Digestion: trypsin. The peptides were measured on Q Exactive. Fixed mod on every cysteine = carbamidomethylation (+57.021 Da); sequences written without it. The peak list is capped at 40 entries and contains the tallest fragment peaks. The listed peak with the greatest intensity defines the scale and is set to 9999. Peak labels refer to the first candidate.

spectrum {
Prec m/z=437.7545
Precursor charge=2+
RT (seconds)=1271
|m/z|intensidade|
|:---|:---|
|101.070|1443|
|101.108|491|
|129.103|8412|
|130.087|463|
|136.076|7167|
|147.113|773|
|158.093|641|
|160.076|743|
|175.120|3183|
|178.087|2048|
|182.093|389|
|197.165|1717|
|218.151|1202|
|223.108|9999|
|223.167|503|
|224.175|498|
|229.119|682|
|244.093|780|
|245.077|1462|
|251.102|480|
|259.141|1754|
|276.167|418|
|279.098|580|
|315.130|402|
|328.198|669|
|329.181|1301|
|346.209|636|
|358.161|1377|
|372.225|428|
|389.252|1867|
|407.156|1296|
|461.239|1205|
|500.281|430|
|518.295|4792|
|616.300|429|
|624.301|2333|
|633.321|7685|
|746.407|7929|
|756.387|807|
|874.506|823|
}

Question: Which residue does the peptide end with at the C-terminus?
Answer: Arginine, written R.

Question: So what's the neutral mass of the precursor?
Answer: 873.494 Da, which is the difference m/z − 1.00728 multiplied by 2.

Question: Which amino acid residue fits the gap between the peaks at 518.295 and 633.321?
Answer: The spacing of 115.026 matches aspartate (D), whose residue mass is 115.027.

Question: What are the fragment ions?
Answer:
a1: 101.108
y1-NH3: 158.093
y1: 175.120
b2-H2O: 224.175
y2-NH3: 259.141
y2: 276.167
internal LDE: 358.161
y3-NH3: 372.225
y3: 389.252
y4-H2O: 500.281
y4: 518.295
y5-NH3: 616.300
y5: 633.321
y6: 746.407
prec: 874.506

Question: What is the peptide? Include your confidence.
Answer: KLDELTR (very strong)

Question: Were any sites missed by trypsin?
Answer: Missed after K1; count 1.

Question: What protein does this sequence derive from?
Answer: Methyl-accepting chemotaxis protein (TPHV1_140004, A0A0B7GWQ4, Treponema phagedenis), residues 698 to 704; number of other genes with the same peptide: 6.

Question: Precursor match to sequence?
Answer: The m/z should be 437.7533 in theory, so the error is +2.8 ppm.

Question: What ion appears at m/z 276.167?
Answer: What appears at m/z 276.167 is y2, namely the last 2 residues (TR), charge 1+.